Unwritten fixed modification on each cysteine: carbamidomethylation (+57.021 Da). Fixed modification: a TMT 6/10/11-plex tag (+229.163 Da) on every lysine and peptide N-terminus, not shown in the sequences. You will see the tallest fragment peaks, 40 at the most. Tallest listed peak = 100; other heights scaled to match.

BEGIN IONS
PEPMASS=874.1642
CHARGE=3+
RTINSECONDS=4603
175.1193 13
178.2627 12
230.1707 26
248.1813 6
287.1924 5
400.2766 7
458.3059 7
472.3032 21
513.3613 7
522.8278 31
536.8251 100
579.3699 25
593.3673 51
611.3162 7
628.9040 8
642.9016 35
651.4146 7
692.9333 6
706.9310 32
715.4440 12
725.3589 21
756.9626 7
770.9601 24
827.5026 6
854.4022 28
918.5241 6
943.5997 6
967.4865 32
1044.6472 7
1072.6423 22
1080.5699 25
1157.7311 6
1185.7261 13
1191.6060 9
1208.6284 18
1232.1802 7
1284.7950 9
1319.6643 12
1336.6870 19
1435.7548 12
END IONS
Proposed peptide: GIKGEEIVQQLIENSTTFR
Assignment confidence: 99%
Elemental formula: C110[13C]8H196N28[15N]2O36
Calculated mass: 2619.4638 Da
Precursor mass error: +2.7 ppm
Matched intensity: 80%
From protein: tRNA (adenine(58)-N(1))-methyltransferase non-catalytic subunit TRM6 (Trmt6, G3GSC9)
Location: 118-136
Precursor neutral mass: 2619.471 Da
Residues the ladder does not order: K3-E5, S15-F18
Assigned peaks: y1 at 175.1193, y5 at 611.3162, y6 at 725.3589, y7 at 854.4022, y8 at 967.4865, y9 at 1080.5699, y10 at 1208.6284, y11 at 1336.6870, y12 at 1435.7548, b1 at 287.1924, b2 at 400.2766, b5 at 943.5997, b5 2+ at 472.3032, b6 at 1072.6423, b6 2+ at 536.8251, b7 at 1185.7261, b7 2+ at 593.3673, b8 at 1284.7950, b8 2+ at 642.9016, b9 2+ at 706.9310, b10 2+ at 770.9601, b11 2+ at 827.5026, y10-NH3 at 1191.6060, y11-NH3 at 1319.6643, a6 at 1044.6472, a7 at 1157.7311, whole tag at 230.1707

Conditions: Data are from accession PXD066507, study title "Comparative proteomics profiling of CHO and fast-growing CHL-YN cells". The biological source of the sample is Cricetulus griseus. Experimental condition: tmt channels: CHO-K1-IgG cells, CHL-YN-IgG cells, lung tissue (triplicates); fraction: 24. Peptides were produced with trypsin as the protease. Setup: Orbitrap Fusion Lumos, HCD.